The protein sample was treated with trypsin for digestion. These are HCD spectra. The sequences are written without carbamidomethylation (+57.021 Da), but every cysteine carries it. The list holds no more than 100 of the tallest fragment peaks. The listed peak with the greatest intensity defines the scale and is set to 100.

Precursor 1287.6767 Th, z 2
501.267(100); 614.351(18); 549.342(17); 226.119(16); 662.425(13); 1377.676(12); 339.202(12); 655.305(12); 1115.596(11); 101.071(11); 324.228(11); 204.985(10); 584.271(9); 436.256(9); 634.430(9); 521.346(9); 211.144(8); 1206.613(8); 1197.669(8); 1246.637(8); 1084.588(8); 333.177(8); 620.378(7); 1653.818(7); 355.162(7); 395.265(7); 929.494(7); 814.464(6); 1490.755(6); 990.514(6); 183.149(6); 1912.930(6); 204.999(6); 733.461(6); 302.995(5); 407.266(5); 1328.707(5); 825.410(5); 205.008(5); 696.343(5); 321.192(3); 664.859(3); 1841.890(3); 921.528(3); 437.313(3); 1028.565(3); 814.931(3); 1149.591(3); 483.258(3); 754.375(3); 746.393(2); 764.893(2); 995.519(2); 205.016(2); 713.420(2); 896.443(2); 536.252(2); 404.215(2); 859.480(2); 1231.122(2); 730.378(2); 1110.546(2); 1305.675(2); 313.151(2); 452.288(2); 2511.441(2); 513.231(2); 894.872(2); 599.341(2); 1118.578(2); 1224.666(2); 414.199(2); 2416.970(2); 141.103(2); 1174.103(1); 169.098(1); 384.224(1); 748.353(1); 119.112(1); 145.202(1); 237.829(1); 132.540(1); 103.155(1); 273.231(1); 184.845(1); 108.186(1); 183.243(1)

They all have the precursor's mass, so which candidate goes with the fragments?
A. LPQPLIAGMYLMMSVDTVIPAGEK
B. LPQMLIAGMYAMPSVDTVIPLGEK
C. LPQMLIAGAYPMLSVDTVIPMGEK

The answer is A.

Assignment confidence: confident
Explained peaks: Imm-Q at 101.071 | int(PA-CO) at 141.103 | int(PA) at 169.098 | a2 at 183.149 | b2 at 211.144 | int(PQ) at 226.119 | b3-H2O at 321.192 | int(PLI) at 324.228 | y3 at 333.177 | b3 at 339.202 | int(PAGE) at 355.162 | int(PLIA) at 395.265 | y4 at 404.215 | b4 at 436.256 | int(QPLI) at 452.288 | y5-H2O at 483.258 | y5 at 501.267 | a5 at 521.346 | b5 at 549.342 | y6 at 614.351 | int(PQPLIA) at 620.378 | a6 at 634.430 | b6 at 662.425 | y7 at 713.420 | b7 at 733.461 | y8 at 814.464 | b9 at 921.528 | y9 at 929.494 | y10 at 1028.565 | b10 at 1084.588 | y11 at 1115.596 | y21++ at 1118.578 | b11 at 1197.669 | y23++ at 1231.122 | y12 at 1246.637 | b12 at 1328.707 | y13 at 1377.676 | y14 at 1490.755 | y15 at 1653.818 | y17 at 1841.890 | y18 at 1912.930